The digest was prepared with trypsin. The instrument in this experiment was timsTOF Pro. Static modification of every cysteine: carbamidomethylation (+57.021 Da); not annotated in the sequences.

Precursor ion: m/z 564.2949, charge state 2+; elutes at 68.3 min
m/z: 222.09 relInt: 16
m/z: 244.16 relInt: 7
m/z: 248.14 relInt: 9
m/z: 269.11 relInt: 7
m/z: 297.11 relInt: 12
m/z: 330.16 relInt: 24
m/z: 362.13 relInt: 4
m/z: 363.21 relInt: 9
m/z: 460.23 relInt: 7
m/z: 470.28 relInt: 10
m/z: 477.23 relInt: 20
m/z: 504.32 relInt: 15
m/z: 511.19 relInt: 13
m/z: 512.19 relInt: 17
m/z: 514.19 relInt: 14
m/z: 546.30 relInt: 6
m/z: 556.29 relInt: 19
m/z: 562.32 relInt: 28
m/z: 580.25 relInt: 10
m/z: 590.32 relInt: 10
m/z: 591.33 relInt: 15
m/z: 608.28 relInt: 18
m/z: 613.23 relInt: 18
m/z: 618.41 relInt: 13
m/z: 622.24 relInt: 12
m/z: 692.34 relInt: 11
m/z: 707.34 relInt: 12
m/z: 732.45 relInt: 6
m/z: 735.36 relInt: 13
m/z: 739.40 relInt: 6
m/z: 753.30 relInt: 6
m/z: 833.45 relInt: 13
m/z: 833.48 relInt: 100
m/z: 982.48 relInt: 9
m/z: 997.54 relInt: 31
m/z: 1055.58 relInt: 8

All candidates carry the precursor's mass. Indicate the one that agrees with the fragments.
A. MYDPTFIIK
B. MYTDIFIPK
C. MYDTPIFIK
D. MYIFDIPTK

B, namely MYTDIFIPK. A count of matched b and y ions gives 1 for A, 4 for B, 2 for C and 1 for D.

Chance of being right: 98%
Identified fragments: 833.48 -> y7, 477.23 -> int TDIF, 504.32 -> y4, 511.19 -> b4, 244.16 -> y2